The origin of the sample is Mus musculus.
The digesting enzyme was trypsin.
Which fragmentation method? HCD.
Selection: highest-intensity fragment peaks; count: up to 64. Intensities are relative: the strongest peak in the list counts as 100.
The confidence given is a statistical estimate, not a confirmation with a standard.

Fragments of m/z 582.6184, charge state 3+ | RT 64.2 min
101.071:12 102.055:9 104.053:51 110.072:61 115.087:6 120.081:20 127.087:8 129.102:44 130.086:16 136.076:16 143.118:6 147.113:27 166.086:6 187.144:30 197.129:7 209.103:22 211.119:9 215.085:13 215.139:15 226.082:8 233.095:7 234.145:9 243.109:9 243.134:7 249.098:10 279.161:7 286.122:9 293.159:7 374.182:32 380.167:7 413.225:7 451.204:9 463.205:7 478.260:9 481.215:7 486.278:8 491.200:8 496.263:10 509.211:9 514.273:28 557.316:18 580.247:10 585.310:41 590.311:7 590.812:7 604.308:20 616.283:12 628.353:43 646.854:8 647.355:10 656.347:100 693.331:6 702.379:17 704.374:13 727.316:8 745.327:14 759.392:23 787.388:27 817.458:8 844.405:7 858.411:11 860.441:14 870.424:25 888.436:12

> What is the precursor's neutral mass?
1744.833 Da, the result of (m/z minus 1.00728) times 3.

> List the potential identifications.
1. ARANTAAMTLENQHAF - secure

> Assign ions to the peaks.
y(1)	166.086
y(3)	374.182
y(5)	616.283
y(6)	745.327
y(7)	858.411
b(4)	413.225
b(5)	514.273
b(6)	585.310
b(6)²⁺	293.159
b(7)	656.347
b(8)	787.388
b(9)	888.436
y(4)-NH3²⁺	243.109
y(6)-H2O	727.316
b(2)-NH3	211.119
b(5)-H2O	496.263
b(9)-H2O	870.424
a(5)	486.278
a(6)	557.316
a(7)	628.353
a(8)	759.392
a(9)	860.441
internal TL-CO	187.144
internal TL-H2O	197.129
internal HA	209.103
internal MT-H2O	215.085
internal TL	215.139
internal MT	233.095
internal LE	243.134
internal NQH	380.167
internal NQHA	451.204
internal ENQH	509.211
imm(Q)	101.071
imm(E)	102.055
imm(M)	104.053
imm(H)	110.072
imm(F)	120.081

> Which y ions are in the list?
y1, y3, y5, y6 and y7.

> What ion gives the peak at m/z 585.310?
The peak at m/z 585.310 is the ion b(6), which here means the first 6 residues (ARANTA), charge 1+.

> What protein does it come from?
Meprin A subunit beta (Mep1b, Q61847), residues 689 to 704.

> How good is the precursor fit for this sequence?
Referenced to the computed m/z of 582.6178, the error is +1.1 ppm.